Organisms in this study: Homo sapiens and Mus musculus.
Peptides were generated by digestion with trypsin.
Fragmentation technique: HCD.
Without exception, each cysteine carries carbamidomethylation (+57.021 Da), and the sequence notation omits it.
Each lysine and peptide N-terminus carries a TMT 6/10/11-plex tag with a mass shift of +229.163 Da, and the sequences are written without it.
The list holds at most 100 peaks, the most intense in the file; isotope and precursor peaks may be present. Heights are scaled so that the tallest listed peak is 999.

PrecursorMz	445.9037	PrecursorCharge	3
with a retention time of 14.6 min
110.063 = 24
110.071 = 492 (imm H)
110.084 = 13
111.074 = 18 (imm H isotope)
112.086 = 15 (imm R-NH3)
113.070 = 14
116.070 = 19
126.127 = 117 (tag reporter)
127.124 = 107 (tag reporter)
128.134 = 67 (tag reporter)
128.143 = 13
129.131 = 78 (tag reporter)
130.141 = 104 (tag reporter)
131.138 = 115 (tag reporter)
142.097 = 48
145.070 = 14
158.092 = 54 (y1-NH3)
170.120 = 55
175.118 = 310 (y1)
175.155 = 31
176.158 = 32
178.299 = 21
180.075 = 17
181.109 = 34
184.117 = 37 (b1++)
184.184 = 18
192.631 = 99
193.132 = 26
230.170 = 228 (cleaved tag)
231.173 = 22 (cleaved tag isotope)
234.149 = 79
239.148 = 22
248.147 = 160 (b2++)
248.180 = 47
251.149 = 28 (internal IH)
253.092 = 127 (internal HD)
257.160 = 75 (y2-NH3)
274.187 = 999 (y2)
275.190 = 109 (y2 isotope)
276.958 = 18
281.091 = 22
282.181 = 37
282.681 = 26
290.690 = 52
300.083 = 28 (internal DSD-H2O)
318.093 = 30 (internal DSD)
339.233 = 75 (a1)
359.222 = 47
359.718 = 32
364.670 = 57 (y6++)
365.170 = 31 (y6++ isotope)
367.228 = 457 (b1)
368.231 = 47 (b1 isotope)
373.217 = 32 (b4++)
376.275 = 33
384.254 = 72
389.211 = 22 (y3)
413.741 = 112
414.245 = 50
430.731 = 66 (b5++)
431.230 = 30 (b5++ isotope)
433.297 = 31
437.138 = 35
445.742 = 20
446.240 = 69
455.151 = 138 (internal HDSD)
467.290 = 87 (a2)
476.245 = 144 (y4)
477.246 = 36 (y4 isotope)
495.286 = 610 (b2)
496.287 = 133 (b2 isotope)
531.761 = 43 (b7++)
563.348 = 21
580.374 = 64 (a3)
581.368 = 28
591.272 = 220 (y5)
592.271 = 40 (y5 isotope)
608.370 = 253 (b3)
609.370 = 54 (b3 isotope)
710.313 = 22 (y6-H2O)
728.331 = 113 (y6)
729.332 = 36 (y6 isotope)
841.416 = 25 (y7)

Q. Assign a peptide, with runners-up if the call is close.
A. HQIHDSDVR, 99%

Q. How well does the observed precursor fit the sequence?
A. theoretical_mz=445.9037; error=-0.1 ppm.

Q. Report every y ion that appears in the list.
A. y1, y2, y3, y4, y5, y6 and y7.

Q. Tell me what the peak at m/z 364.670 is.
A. The peak at m/z 364.670 belongs to y6++, i.e. the last 6 residues (HDSDVR), charge 2+.

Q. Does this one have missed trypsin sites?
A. Missed sites: 0.